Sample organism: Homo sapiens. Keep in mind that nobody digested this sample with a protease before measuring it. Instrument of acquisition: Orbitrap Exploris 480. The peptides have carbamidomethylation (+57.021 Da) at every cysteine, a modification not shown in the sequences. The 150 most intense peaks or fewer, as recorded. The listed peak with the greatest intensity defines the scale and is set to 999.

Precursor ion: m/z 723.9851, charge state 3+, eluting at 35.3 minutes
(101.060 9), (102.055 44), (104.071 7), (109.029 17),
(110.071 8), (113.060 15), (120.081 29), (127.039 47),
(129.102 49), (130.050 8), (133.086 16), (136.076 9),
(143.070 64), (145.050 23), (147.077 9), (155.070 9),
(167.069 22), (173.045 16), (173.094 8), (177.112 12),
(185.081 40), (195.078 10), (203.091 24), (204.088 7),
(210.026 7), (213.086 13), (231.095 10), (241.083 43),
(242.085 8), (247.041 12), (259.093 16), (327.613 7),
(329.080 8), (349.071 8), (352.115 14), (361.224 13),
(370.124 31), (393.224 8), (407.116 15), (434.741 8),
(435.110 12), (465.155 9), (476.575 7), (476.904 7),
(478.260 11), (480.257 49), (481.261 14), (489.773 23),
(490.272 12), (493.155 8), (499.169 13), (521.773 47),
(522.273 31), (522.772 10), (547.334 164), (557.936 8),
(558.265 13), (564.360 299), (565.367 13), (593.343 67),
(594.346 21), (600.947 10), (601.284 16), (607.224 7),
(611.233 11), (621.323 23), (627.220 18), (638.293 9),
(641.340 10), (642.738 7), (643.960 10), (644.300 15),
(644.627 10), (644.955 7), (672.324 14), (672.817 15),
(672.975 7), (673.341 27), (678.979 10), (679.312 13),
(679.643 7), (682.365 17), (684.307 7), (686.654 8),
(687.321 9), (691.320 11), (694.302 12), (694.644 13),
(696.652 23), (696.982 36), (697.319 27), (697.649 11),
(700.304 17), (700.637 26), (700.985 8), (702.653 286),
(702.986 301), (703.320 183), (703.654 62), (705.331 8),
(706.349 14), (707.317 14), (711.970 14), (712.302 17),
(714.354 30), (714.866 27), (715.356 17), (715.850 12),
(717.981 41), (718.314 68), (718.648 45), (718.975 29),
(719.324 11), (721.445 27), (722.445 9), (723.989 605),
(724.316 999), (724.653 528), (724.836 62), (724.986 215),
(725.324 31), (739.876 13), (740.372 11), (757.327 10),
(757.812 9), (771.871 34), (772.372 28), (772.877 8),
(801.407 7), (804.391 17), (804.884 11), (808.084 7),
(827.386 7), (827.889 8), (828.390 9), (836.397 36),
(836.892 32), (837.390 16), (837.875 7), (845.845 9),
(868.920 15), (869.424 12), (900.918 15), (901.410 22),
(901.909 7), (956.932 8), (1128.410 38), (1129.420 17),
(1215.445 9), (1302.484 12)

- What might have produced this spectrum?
  #1 [-17.0265]-QEEEEDNRDSSM[+15.9949]KLSFRA (prob. 0.99)

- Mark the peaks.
  precursor^3 723.99
precursor-CH4SO^3 isotope 702.99
precursor-CH4SO^3 702.65
precursor-CH4SO^3 2nd isotope 703.32
precursor-NH3^3 718.31
y5 593.34
precursor-CH4SO^3 3rd isotope 703.65
y4 480.26
y9^2 521.77
precursor-NH3^3 isotope 718.65
imm E 102.06
b2 241.08
precursor-H2O^3 717.98
b9 1128.41
y14^2 836.40
y13^2 771.87
y14^2 isotope 836.89
b3 370.12
y9^2 isotope 522.27
y12^2 714.35
imm F 120.08
y13^2 isotope 772.37
y6 721.45
y9-CH4SO^2 489.77
y5 isotope 594.35
y12-CH4SO^2 682.37
y14-CH4SO^2 804.39
b9 isotope 1129.42
y14^2 2nd isotope 837.39
y15^3 isotope 601.28
y16^3 isotope 644.30
y15-CH4SO^2 868.92
y15^2 900.92
y4 isotope 481.26
b3-H2O 352.12
a2 213.09
y13-CH4SO^2 739.88
y6^2 361.22
b4 499.17
b11 1302.48
y9-CH4SO^2 isotope 490.27
y15-CH4SO^2 isotope 869.42
y8^2 478.26
y13-CH4SO^2 isotope 740.37
y15^3 600.95
y16^3 643.96
y9^2 2nd isotope 522.77
y14-NH3^2 isotope 828.39
b14^2 845.85
y6 isotope 722.45
b10 1215.45
y7^2 434.74
b2 isotope 242.09
y13^2 2nd isotope 772.88
y16-NH3^2 956.93
y14-NH3^2 827.89
y3 393.22
y14-H2O^2 827.39
b11-H2O^2 642.74